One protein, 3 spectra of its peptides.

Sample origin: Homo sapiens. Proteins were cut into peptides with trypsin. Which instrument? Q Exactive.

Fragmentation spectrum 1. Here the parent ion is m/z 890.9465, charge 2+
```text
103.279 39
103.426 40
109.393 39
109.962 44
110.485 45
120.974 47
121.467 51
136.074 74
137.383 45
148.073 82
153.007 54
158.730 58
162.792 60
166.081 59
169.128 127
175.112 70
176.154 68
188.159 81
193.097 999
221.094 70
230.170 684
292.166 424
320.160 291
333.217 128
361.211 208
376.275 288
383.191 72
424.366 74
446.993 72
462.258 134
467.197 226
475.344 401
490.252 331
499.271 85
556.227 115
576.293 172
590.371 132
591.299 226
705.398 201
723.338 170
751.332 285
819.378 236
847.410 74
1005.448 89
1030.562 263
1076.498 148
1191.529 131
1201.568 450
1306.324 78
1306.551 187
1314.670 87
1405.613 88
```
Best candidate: (tmt)-METC(cam)PLDDDVK(tmt) (prob. 99%)
Interpreted peaks:
m/z 230.170: cleaved tag
m/z 333.217: a1
m/z 361.211: b1
m/z 376.275: y1
m/z 462.258: a2
m/z 475.344: y2
m/z 490.252: b2
m/z 556.227: internal-PLDDD
m/z 590.371: y3
m/z 591.299: b3
m/z 705.398: y4
m/z 723.338: a4
m/z 751.332: b4
m/z 1030.562: y7
m/z 1076.498: b7
m/z 1191.529: b8
m/z 1306.551: b9
m/z 1405.613: b10

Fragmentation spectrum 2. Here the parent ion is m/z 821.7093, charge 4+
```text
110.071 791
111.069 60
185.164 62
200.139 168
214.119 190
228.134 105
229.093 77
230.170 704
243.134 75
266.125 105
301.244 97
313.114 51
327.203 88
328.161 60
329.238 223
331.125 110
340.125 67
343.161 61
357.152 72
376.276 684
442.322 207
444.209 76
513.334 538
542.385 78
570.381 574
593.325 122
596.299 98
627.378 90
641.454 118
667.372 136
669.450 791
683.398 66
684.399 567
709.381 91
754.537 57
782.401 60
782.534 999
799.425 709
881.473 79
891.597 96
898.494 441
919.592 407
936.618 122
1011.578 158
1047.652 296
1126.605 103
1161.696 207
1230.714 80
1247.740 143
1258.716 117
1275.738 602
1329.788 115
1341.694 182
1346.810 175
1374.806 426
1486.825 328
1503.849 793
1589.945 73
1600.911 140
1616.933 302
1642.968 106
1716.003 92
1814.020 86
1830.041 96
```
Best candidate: (tmt)-VLQVLHQNNVELVNIGGTDIVDGNHK(tmt) (prob. 99%)
Interpreted peaks:
m/z 110.071: imm. H
m/z 200.139: internal-QV-CO
m/z 214.119: internal-NV
m/z 228.134: internal-QV
m/z 229.093: internal-NN
m/z 230.170: cleaved tag
m/z 243.134: internal-EL
m/z 266.125: internal-HQ
m/z 301.244: a1
m/z 327.203: internal-LVN
m/z 328.161: internal-NNV
m/z 329.238: b1
m/z 331.125: internal-GGTD
m/z 343.161: internal-NVE
m/z 357.152: internal-QNN
m/z 376.276: y1
m/z 442.322: b2
m/z 513.334: y2
m/z 542.385: a3
m/z 570.381: b3
m/z 627.378: y3
m/z 641.454: a4
m/z 667.372: y4-NH3
m/z 669.450: b4
m/z 684.399: y4
m/z 754.537: a5
m/z 782.401: y5-NH3
m/z 782.534: b5
m/z 799.425: y5
m/z 881.473: y6-NH3
m/z 891.597: a6
m/z 898.494: y6
m/z 919.592: b6
m/z 1011.578: y7
m/z 1047.652: b7
m/z 1126.605: y8
m/z 1161.696: b8
m/z 1247.740: a9
m/z 1258.716: b9-NH3
m/z 1275.738: b9
m/z 1341.694: y11
m/z 1346.810: a10
m/z 1374.806: b10
m/z 1486.825: b11-NH3
m/z 1503.849: b11
m/z 1616.933: b12
m/z 1716.003: b13
m/z 1830.041: b14

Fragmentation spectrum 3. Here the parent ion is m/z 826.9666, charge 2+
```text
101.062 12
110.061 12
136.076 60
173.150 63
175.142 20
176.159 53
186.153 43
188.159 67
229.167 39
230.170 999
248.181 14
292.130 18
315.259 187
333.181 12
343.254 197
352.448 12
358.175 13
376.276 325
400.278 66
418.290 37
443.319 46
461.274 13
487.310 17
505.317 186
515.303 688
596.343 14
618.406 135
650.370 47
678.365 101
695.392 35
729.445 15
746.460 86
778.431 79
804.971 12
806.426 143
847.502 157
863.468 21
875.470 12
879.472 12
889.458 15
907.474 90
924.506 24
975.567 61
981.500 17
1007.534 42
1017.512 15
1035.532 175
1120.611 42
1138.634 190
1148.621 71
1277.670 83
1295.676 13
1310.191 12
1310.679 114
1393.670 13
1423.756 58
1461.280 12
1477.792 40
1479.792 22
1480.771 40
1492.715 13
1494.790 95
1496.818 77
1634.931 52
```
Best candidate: (tmt)-LGDYQTQLEK(tmt) (prob. 99%)
Interpreted peaks:
m/z 136.076: imm. Y
m/z 230.170: cleaved tag
m/z 292.130: internal-YQ
m/z 315.259: a1
m/z 343.254: b1
m/z 358.175: internal-QTQ
m/z 376.276: y1
m/z 400.278: b2
m/z 487.310: a3
m/z 505.317: y2
m/z 515.303: b3
m/z 618.406: y3
m/z 650.370: a4
m/z 678.365: b4
m/z 729.445: y4-NH3
m/z 746.460: y4
m/z 778.431: a5
m/z 806.426: b5
m/z 847.502: y5
m/z 889.458: b6-H2O
m/z 907.474: b6
m/z 975.567: y6
m/z 1007.534: a7
m/z 1017.512: b7-H2O
m/z 1035.532: b7
m/z 1120.611: y7-H2O
m/z 1138.634: y7
m/z 1148.621: b8
m/z 1277.670: b9
m/z 1310.679: y9

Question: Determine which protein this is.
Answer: Utrophin (UTRN, P46939).